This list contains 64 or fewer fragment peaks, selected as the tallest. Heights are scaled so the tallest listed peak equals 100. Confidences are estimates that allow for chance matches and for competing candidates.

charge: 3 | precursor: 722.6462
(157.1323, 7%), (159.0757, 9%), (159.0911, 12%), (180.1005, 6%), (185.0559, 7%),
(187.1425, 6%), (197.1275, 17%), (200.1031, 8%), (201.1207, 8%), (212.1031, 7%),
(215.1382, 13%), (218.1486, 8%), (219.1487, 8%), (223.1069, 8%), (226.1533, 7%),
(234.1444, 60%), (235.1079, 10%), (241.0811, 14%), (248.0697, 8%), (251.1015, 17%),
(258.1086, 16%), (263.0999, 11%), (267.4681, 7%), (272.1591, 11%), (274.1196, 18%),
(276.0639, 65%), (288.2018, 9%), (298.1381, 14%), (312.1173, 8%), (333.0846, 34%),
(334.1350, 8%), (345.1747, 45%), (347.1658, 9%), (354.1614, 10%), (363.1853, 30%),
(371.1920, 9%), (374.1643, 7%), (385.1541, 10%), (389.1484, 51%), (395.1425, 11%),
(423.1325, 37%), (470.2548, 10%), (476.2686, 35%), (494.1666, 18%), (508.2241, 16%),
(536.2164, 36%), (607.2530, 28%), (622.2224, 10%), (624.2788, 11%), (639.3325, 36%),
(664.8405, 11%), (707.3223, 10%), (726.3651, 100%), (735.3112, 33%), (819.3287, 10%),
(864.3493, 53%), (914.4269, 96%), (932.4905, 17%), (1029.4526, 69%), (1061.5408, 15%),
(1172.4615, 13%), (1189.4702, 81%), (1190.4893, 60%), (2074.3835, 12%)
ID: LC(cam)DFAQEIC(cam)DGMSYLESK
P(correct): 0.99
Could also be: none found
Modified residues: carbamidomethylation on C2 and carbamidomethylation on C9
Chemical formula: C91H140N22O33S3
Calculated monoisotopic mass: 2164.9115 Da
Precursor error: +2.4 ppm
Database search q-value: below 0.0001
Species: Mytilus edulis
Stretches of unproven order: L1-C2, I8-C9, G11-M12, S17-K18
Assigned peaks:
200.1031 internal-AQ
223.1069 internal-SY-CO
234.1444 y2
235.1079 internal-DF-CO
248.0697 internal-C(cam)D-CO
251.1015 internal-SY
258.1086 internal-QE
263.0999 internal-DF
274.1196 b2
276.0639 internal-C(cam)D
333.0846 internal-C(cam)DG
345.1747 y3-H2O
363.1853 y3
371.1920 internal-QEI
389.1484 b3
423.1325 internal-C(cam)DF
476.2686 y4
494.1666 internal-C(cam)DFA
508.2241 a4
536.2164 b4
607.2530 b5
639.3325 y5
726.3651 y6
735.3112 b6
864.3493 b7
914.4269 y8
1029.4526 y9
1172.4615 y10-NH3

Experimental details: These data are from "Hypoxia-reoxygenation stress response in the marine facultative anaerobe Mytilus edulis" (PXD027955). Sample origin: Mytilus edulis. Digestive gland mitochondria; Pro-Q Diamond phosphoprotein enrichment; short SDS-PAGE, in-gel reduction, alkylation, trypsin digestion, StageTip cleanup; nano-LC reversed phase ESI-MS/MS on Q Exactive Plus, label-free. Conditions of this sample: material: digestive gland mitochondria; extract: phosphoprotein enrichment; treatment: hypoxia-reoxygenation (10 min anoxia, 15 min reoxygenation). The protease here was trypsin.